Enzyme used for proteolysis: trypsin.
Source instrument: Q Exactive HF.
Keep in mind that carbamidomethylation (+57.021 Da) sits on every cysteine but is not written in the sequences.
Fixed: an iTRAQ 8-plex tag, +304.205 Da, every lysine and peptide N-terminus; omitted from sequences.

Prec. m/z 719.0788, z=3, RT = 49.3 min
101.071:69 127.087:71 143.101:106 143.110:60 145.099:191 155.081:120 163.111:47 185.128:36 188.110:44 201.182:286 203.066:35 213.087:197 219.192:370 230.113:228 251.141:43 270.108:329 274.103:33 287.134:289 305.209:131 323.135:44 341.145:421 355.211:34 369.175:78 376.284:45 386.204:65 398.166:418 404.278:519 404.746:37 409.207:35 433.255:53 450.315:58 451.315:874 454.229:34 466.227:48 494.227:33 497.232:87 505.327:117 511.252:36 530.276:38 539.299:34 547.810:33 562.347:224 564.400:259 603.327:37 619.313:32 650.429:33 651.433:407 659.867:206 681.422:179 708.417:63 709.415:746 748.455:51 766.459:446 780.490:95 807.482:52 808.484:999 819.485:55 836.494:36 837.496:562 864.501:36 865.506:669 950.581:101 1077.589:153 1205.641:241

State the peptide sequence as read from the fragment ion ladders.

The precursor appears at m/z 719.0788 with charge 3+; its neutral mass is 2154.215 Da.

For the y series, read from the C-terminus and start from water plus a proton (19.018):
y1 451.315: +432.297 = K(+304.21)
y2 564.400: +113.085 = L/I
y3 651.433: +87.033 = S
y4 766.459: +115.026 = D
y5 837.496: +71.037 = A
y6 950.581: +113.085 = L/I
Between the last y ion and the whole peptide (MH+): 1204.64 = residues left unassigned

b ladder, starting at 1.007 for a proton, read from the N-terminus:
b1 404.278: +403.271 = V with the terminal +304.21
b2 505.327: +101.049 = T
b3 562.347: +57.020 = G
b4 709.415: +147.068 = F
b5 808.484: +99.069 = V
b6 865.506: +57.022 = G
b8 1077.589: +212.083 = a gap that may be D + P (this step gives no order)
b9 1205.641: +128.052 = Q

Partial sequence: VTGFVG{212.083}QLADSLK. Mass does not tell L from I, so L stands for either.

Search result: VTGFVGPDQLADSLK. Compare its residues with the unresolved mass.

PD accounts for the 212.083 gap (calc. 212.080).
Whole peptide: calculated 2154.215 Da, measured 2154.215.

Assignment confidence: 0.99
Peaks accounted for:
- 808.484: b5
- 451.315: y1
- 709.415: b4
- 865.506: b6
- 837.496: y5
- 404.278: b1
- 766.459: y4
- 341.145: int(PDQ)
- 398.166: int(GPDQ)
- 651.433: y3
- 270.108: int(GPD)
- 564.400: y2
- 1205.641: b9
- 562.347: b3
- 213.087: int(PD)
- 681.422: a4
- 1077.589: b8
- 305.209: intact tag
- 155.081: int(GP)
- 505.327: b2
- 950.581: y6
- 780.490: a5
- 369.175: int(VGPD)
- 127.087: int(GP-CO)
- 101.071: imm(Q)
- 819.485: y5-H2O
- 748.455: y4-H2O
- 376.284: a1
- 185.128: int(LA)
- 203.066: int(DS)
- 454.229: int(PDQL)
- 274.103: int(ADS)